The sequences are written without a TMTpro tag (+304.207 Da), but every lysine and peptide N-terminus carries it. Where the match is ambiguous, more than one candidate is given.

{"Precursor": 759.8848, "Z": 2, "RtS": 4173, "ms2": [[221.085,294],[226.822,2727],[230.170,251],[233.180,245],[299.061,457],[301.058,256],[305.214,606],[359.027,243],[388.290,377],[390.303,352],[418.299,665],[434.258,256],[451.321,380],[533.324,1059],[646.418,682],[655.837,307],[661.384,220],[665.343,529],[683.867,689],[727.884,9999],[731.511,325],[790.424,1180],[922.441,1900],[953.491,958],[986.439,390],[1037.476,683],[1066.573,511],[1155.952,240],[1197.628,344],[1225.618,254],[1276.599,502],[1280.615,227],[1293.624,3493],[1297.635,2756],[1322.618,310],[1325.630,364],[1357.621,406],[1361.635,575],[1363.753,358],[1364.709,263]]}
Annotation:
- 986.439: y8
- 418.299: b1 +L
- 533.324: b2 +D
- 661.384: b4 +GA
- 790.424: b5 +E
- 953.491: b6 +Y
- 1066.573: b7 +L
- 665.343: y5-64
- 922.441: y8-64
- 1037.476: y9-64
- 390.303: a1
- 727.884: precursor-64^2
- 305.214: tag ion
Match: LDGAEYLMM[+15.9949]R
Probability correct: 75%
Could also be: LDGAEYLM[+15.9949]MR [20%]

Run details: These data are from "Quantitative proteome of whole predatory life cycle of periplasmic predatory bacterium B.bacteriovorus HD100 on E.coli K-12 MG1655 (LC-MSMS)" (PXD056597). Organism: Bdellovibrio bacteriovorus HD100. The sample: strain: HD100 and K-12 MG1655; material: cell pellet; genotype: wild type; medium: Ca/HEPES buffer. enzyme=trypsin. For these measurements the instrument was Orbitrap Fusion Lumos.